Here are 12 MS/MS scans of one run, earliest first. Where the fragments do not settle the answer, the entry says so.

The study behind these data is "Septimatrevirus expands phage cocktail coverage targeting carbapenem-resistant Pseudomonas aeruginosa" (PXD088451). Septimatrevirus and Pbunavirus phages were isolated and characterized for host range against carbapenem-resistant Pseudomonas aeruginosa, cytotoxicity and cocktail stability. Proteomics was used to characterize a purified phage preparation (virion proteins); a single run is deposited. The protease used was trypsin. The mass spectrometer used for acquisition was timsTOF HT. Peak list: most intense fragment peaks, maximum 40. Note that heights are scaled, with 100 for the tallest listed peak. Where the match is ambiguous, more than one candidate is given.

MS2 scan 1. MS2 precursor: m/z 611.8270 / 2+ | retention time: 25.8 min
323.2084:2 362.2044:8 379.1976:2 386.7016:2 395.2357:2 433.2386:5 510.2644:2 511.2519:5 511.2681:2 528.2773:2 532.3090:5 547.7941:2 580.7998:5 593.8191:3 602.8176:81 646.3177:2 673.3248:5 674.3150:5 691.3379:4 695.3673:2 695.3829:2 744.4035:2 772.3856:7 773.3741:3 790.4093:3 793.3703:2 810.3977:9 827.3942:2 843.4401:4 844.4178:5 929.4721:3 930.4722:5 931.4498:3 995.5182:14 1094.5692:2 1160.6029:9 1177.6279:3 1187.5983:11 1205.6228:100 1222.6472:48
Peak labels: 362.2044 (y(3) +SQK), 433.2386 (y(4) +A), 532.3090 (y(5) +V), 695.3673 (y(6) +Y), 810.3977 (y(7) +D), 995.5182 (y(8) +K(cam)), 1094.5692 (y(9) +V), 547.7941 (y(9)(2+)), 528.2773 (b(4)), 691.3379 (b(5) +Y), 790.4093 (b(6) +V), 793.3703 (y(7)-NH3), 395.2357 (b(3)-H2O), 510.2644 (b(4)-H2O), 511.2519 (b(4)-NH3), 673.3248 (b(5)-H2O), 674.3150 (b(5)-NH3), 772.3856 (b(6)-H2O), 773.3741 (b(6)-NH3), 386.7016 (b(6)-H2O(2+)), 843.4401 (b(7)-H2O), 844.4178 (b(7)-NH3), 930.4722 (b(8)-H2O), 931.4498 (b(8)-NH3), 602.8176 (precursor-H2O(2+)), 1222.6472 (precursor)
Sequence: QVK(cam)DYVASQK
Reliability: 0.75
Also possible: none of these 0.25

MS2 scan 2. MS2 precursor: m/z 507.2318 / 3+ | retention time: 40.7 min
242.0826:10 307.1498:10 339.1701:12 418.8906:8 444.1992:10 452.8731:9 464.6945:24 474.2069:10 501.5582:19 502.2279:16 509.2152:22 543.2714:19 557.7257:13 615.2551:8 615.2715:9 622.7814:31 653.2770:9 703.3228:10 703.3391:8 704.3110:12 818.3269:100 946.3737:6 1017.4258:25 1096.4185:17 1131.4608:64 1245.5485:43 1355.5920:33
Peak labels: 444.1992 (y(3) +HC(cam)K), 543.2714 (y(4) +V), 818.3269 (y(6) +N(deam)C(cam)), 946.3737 (y(7) +Q), 1017.4258 (y(8) +A), 509.2152 (y(8)(2+)), 1131.4608 (y(9) +N), 622.7814 (y(10)(2+) +I), 557.7257 (y(9)-NH3(2+)), 1355.5920 (y(11)-NH3), 501.5582 (precursor-NH3(3+))
Sequence: FQINAQN(deam)C(cam)VHC(cam)K
Reliability: 0.98
Also possible: nothing close
Precursor mass error: +1.8 ppm

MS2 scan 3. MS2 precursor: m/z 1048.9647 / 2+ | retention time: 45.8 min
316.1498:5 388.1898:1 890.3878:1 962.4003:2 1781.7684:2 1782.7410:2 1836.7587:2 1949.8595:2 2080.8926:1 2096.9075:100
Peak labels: 316.1498 (y(3) +PAE), 1836.7587 (y(17)), 1781.7684 (b(16)), 1949.8595 (b(18) +PA), 2096.9075 (precursor)
Sequence: FLGEEEQEPEHQEGAAPAE
Reliability: 0.60
Also possible: none of these 0.40

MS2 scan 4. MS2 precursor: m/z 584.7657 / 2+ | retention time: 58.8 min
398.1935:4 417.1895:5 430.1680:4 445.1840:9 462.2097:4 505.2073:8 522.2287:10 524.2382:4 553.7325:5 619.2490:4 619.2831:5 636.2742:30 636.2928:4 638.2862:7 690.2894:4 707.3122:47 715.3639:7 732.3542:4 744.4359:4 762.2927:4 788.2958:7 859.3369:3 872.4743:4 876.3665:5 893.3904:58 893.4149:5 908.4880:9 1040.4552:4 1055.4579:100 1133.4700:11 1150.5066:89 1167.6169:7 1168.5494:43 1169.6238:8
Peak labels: 522.2287 (y(3) +W(diox)ER), 636.2742 (y(4) +N), 707.3122 (y(5) +A), 893.3904 (y(6) +W), 1040.4552 (y(7) +F), 462.2097 (b(3) +QFW), 505.2073 (y(3)-NH3), 619.2490 (y(4)-NH3), 690.2894 (y(5)-NH3), 876.3665 (y(6)-NH3), 445.1840 (b(3)-NH3)
Sequence: QFWANW(diox)ER
Reliability: 0.85
Also possible: none of these 0.15
Precursor mass error: +6.1 ppm
Protein match: Uncharacterized protein (A0A6M4B741)

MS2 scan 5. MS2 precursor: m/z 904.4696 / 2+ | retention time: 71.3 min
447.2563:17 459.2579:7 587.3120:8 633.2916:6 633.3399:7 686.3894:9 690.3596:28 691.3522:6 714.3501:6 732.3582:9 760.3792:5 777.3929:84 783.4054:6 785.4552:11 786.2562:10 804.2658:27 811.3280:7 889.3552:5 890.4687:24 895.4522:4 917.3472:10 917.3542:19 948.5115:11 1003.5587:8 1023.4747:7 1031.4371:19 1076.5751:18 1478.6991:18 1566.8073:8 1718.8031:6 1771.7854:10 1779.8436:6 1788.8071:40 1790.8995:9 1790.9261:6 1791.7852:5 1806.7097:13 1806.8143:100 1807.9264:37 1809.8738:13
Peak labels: 459.2579 (y(5)), 587.3120 (y(6) +Q), 686.3894 (y(7) +V), 785.4552 (y(8) +V), 948.5115 (y(9) +Y), 1076.5751 (y(10) +Q), 783.4054 (y(14)(2+)), 633.2916 (b(5)), 732.3582 (b(6) +V), 1023.4747 (b(8) +QY), 714.3501 (b(6)-H2O), 895.4522 (precursor-H2O(2+)), 1807.9264 (precursor)
Sequence: EIFN(deam)QVQYVVQSGPAK
Reliability: 0.85
Also possible: EIFNQ(deam)VQYVVQSGPAK 0.10
The doubt is over which residue is modified.
Precursor mass error: +5.2 ppm

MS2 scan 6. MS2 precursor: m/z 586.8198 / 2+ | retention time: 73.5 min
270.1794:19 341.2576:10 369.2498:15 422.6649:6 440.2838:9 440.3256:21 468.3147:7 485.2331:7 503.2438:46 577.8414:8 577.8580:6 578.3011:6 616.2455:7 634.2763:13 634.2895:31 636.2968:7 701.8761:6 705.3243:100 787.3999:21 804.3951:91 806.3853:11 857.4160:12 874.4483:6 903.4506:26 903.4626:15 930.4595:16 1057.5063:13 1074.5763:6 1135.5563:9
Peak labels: 503.2438 (y(5)), 634.2895 (y(6) +M), 705.3243 (y(7) +A), 804.3951 (y(8) +V), 903.4626 (y(9) +V), 270.1794 (b(3) +VGL), 369.2498 (b(4) +V), 468.3147 (b(5) +V), 485.2331 (y(5)-H2O), 341.2576 (a(4)), 440.3256 (a(5)), 578.3011 (precursor-NH3(2+))
Sequence: VGLVVAMPDGSK
Reliability: 0.90
Also possible: nothing close
Precursor mass error: -1.7 ppm
Protein match: Tail fiber protein (A0A6M4B9N9)

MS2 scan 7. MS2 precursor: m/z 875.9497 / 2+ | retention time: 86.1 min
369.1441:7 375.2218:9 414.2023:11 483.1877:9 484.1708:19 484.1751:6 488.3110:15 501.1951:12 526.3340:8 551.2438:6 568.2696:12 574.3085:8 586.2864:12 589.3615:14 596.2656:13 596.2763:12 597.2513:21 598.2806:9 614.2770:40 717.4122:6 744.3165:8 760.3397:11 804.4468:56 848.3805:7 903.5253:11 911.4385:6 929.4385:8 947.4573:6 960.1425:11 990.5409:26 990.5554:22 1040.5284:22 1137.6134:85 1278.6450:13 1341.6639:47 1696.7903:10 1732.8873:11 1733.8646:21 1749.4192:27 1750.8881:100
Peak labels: 375.2218 (y(3) +LDK), 488.3110 (y(4) +L), 589.3615 (y(5) +T), 717.4122 (y(6) +Q), 804.4468 (y(7) +S), 903.5253 (y(8) +V), 990.5409 (y(9) +S), 1137.6134 (y(10) +F), 501.1951 (b(5)), 614.2770 (b(6) +I), 848.3805 (b(8) +FS), 947.4573 (b(9) +V), 369.1441 (b(4)-H2O), 483.1877 (b(5)-H2O), 484.1708 (b(5)-NH3), 596.2656 (b(6)-H2O), 597.2513 (b(6)-NH3), 744.3165 (b(7)-NH3), 929.4385 (b(9)-H2O), 586.2864 (a(6)), 1750.8881 (precursor), 414.2023 (internal AN(deam)NI)
Sequence: EAAN(deam)NIFSVSQTLLDK
Reliability: 0.85
Also possible: EAANN(deam)IFSVSQTLLDK 0.05
The doubt is over which residue is modified.
Precursor mass error: +3.6 ppm

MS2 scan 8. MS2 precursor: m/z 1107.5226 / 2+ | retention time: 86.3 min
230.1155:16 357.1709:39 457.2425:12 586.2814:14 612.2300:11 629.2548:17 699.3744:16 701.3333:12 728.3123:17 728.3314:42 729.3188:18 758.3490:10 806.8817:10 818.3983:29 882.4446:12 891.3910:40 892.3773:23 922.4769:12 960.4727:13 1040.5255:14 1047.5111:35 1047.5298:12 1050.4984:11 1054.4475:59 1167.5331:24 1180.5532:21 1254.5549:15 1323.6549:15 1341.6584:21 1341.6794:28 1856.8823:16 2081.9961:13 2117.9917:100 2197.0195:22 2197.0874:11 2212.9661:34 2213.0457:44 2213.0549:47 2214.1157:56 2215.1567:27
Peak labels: 230.1155 (y(2) +PN), 457.2425 (y(4) +VQ), 586.2814 (y(5) +E), 699.3744 (y(6) +L), 960.4727 (y(9) +GGF), 1047.5111 (y(10) +S), 1323.6549 (y(12) +YI), 629.2548 (b(6)), 728.3123 (b(7) +V), 891.3910 (b(8) +Y), 1054.4475 (b(9) +Y), 1167.5331 (b(10) +I), 1254.5549 (b(11) +S), 1856.8823 (b(17)), 2081.9961 (b(19) +QP), 612.2300 (b(6)-NH3)
Sequence: QGGEQEVYYISGGFLEVQPN
Reliability: 0.98
Also possible: nothing close
Precursor mass error: +1.3 ppm

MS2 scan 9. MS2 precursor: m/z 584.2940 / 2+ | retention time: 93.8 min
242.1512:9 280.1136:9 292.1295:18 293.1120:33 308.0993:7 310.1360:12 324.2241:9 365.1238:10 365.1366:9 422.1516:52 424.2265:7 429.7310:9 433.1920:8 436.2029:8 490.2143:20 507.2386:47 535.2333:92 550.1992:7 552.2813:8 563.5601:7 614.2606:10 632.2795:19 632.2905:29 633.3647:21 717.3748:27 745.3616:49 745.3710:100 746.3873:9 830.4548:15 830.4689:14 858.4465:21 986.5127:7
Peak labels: 310.1360 (y(2) +QY), 633.3647 (y(5) +PLL), 365.1238 (b(3) +C(cam)FG), 422.1516 (b(4) +G), 535.2333 (b(5) +I), 632.2905 (b(6) +P), 745.3710 (b(7) +L), 858.4465 (b(8) +L), 986.5127 (b(9) +Q), 292.1295 (y(2)-H2O), 293.1120 (y(2)-NH3), 280.1136 (a(2)), 507.2386 (a(5)), 717.3748 (a(7)), 830.4548 (a(8)), 242.1512 (internal LQ)
Sequence: C(cam)FGGIPLLQY
Reliability: 0.90
Also possible: nothing close
Precursor mass error: -5.1 ppm
Protein match: Cyanophage baseplate Pam3 plug gp18 domain-containing protein (A0A6M4B9Y7)

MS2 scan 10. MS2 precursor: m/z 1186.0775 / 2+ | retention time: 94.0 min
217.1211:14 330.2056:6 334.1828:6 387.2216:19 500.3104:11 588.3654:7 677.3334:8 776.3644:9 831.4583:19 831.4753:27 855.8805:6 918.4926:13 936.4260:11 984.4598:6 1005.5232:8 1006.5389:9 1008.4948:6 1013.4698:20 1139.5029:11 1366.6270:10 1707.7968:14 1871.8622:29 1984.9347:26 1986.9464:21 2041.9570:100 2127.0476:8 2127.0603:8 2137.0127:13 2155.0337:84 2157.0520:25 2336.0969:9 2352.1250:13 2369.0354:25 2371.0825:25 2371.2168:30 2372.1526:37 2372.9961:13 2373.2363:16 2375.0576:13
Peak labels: 217.1211 (y(2) +PT), 330.2056 (y(3) +L), 387.2216 (y(4) +G), 500.3104 (y(5) +I), 831.4583 (y(8) +PAY), 918.4926 (y(9) +S), 1005.5232 (y(10) +S), 776.3644 (b(8)), 1139.5029 (b(11) +DTF), 1366.6270 (b(13) +NL), 1871.8622 (b(18)), 1984.9347 (b(19) +I), 2041.9570 (b(20) +G), 2155.0337 (b(21) +L), 2137.0127 (b(21)-H2O), 2127.0476 (a(21))
Sequence: FAVGDGTQDTFNLSSPAYIGLPT
Reliability: 0.90
Also possible: nothing close
Precursor mass error: +1.0 ppm
Protein match: Baseplate J family protein (A0AB39AI81)

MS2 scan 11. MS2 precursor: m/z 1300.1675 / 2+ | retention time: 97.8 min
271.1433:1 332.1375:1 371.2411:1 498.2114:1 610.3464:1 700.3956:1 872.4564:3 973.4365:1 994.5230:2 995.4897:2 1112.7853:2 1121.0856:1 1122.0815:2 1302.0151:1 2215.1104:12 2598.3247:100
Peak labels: 371.2411 (y(3) +PVR), 700.3956 (y(6) +VTE), 872.4564 (y(8) +GD), 995.4897 (y(19)(2+)), 2215.1104 (y(21) +PQ), 271.1433 (b(3) +AAQ), 2598.3247 (precursor)
Sequence: AAQLPQPFDSMIGSLAVGDVTEPVR as its M+1 isotope
Reliability: 0.90
Also possible: nothing close

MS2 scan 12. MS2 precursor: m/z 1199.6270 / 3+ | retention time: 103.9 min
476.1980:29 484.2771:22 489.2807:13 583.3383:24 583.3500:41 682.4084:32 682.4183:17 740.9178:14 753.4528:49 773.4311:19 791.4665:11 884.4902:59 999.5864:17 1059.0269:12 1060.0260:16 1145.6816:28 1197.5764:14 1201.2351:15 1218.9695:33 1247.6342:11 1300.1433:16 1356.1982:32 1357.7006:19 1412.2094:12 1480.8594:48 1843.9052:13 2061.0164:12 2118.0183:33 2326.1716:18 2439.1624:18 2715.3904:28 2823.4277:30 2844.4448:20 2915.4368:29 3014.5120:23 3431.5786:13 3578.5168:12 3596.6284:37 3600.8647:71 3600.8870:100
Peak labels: 489.2807 (y(5)), 773.4311 (y(8) +NAV), 999.5864 (y(10) +LI), 1480.8594 (y(15)), 740.9178 (y(15)(2+)), 791.4665 (y(16)(2+) +T), 2844.4448 (y(28)), 2915.4368 (y(29) +A), 3014.5120 (y(30) +V), 484.2771 (b(5)), 583.3500 (b(6) +V), 682.4183 (b(7) +V), 753.4528 (b(8) +A), 884.4902 (b(9) +M), 1843.9052 (b(18)), 1059.0269 (b(21)(2+) +N(deam)GT), 1356.1982 (b(27)(2+)), 1300.1433 (y(26)-NH3(2+))
Sequence: DVVGLVVAMPDGSKITC(cam)TN(deam)GTPIDGVLINAVASVGR
Reliability: 0.75
Also possible: none of these 0.25